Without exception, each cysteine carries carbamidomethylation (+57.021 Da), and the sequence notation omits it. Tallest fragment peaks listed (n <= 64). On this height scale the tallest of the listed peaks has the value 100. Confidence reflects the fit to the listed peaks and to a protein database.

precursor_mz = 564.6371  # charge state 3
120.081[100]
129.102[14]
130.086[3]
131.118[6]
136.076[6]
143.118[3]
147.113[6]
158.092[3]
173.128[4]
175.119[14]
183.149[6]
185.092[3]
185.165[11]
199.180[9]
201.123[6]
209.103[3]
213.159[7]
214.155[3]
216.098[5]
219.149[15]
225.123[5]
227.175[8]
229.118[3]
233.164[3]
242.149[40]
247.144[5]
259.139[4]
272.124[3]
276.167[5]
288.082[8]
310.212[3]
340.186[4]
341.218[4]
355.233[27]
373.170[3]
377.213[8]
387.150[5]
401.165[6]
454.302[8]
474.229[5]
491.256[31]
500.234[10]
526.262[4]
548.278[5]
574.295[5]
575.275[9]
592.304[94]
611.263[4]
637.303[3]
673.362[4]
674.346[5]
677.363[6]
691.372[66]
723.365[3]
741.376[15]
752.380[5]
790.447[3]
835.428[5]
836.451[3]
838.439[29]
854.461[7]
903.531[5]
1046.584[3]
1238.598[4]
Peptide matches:
- IQLVGDDLFVTNTTR [99%]
Precursor mass error: +0.3 ppm; Matched intensity: 81%; Cleavages seen: 11 of 14; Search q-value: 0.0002; Source protein: Enolase (eno, A3DBQ5); Protein positions: 311-325; Order taken from the database: I1-Q2, G5-D7
Peak annotations: {"y1": 175.119, "y2": 276.167, "y3": 377.213, "y4": 491.256, "y5": 592.304, "y6": 691.372, "y7": 838.439, "y11": 1238.598, "b2": 242.149, "b3": 355.233, "b4": 454.302, "b7": 741.376, "b8": 854.461, "y1-NH3": 158.092, "y2-NH3": 259.139, "y4-NH3": 474.229, "y5-H2O": 574.295, "y5-NH3": 575.275, "y6-H2O": 673.362, "y6-NH3": 674.346, "b2-NH3": 225.123, "b7-H2O": 723.365, "b8-H2O": 836.451, "a2": 214.155, "internal VT-CO": 173.128, "internal LV-CO": 185.165, "internal VT": 201.123, "internal LV": 213.159, "internal TN": 216.098, "internal FV-CO": 219.149, "internal DL": 229.118, "internal FV": 247.144, "internal VGD": 272.124, "internal GDD": 288.082, "internal QLV": 341.218, "internal VGDD": 387.150, "internal GDDL": 401.165, "Imm-F": 120.081}

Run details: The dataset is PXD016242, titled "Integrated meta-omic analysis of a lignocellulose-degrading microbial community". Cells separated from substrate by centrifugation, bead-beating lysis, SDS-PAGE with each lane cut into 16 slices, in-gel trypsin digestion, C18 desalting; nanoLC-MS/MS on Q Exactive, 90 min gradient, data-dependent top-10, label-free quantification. Sample conditions: organism: SEM1b microbial consortium (Ruminiclostridium thermocellum, Coprothermobacter proteolyticus, Methanothermobacter thermautotrophicus and others); material: cells from culture; medium: spruce cellulose medium; time: 13 h. Protein digestion was performed with trypsin. Note that the data were acquired on Q Exactive with HCD fragmentation.